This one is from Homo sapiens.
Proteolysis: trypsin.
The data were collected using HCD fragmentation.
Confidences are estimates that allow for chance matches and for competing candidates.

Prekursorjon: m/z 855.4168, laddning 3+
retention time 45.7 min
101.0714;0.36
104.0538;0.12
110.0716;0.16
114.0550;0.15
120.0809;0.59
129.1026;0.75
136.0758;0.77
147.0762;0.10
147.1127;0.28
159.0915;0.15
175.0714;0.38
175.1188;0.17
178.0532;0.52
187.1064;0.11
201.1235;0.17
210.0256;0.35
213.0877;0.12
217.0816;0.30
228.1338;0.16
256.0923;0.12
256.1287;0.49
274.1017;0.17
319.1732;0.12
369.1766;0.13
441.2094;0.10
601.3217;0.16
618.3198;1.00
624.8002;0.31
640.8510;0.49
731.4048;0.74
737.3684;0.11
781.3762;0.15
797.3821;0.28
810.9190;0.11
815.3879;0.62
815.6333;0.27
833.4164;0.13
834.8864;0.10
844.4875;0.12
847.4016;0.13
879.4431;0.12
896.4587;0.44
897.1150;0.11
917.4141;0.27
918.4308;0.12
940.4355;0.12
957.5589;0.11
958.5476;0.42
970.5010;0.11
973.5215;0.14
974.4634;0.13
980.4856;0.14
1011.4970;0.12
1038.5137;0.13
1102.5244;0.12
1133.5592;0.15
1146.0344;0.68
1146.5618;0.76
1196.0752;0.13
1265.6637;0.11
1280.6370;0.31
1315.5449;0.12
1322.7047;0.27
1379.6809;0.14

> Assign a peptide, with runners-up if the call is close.
SSVSEDDSHLKVFC[+57.0215]ELLGLESGR - secure, 99%

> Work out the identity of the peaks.
ion	m/z
imm H	110.07
imm F	120.08
a2	147.08
b2	175.07
y1	175.12
int ESG-H2O	256.09
b3-H2O	256.13
int ESG	274.10
y3	319.17
y6	618.32
y7	731.40
y8	844.49
b16^2	917.41
y9	973.52
y17^2	980.49
y19^2	1102.52
y10	1133.56
y20^2	1146.03
y11	1280.64
y12	1379.68